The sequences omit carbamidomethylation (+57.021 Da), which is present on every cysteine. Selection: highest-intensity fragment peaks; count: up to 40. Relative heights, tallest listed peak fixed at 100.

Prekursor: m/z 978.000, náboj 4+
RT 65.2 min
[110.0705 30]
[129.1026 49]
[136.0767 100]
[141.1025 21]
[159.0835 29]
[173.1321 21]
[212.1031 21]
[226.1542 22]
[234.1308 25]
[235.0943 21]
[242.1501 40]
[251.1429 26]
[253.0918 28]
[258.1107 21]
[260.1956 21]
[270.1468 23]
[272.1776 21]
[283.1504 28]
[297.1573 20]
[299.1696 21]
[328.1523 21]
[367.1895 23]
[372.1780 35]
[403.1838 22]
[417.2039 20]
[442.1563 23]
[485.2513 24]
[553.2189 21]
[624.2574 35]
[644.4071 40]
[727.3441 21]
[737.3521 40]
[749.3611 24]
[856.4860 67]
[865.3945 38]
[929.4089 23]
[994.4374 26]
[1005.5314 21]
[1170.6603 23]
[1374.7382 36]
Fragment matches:
* 644.4071 = y6+
* 856.4860 = y8+
* 1170.6603 = y11+
* 624.2574 = b5+
* 737.3521 = b6+
* 865.3945 = b7+
* 994.4374 = b8+
* 110.0705 = Imm-H
Potential peptides:
#1 LHDEEIQELQAQIQEQHVQIDVDVSKPDLTAALR: 60%

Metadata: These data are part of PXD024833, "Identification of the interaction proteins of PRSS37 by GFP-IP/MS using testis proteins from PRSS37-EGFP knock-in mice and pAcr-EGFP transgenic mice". Species: Mus musculus. Conditions of this sample: material: testis; genotype: pAcr-EGFP transgenic; extract: anti-GFP immunoprecipitation. Proteins were proteolysed with trypsin. What were the spectra measured on? TripleTOF 5600.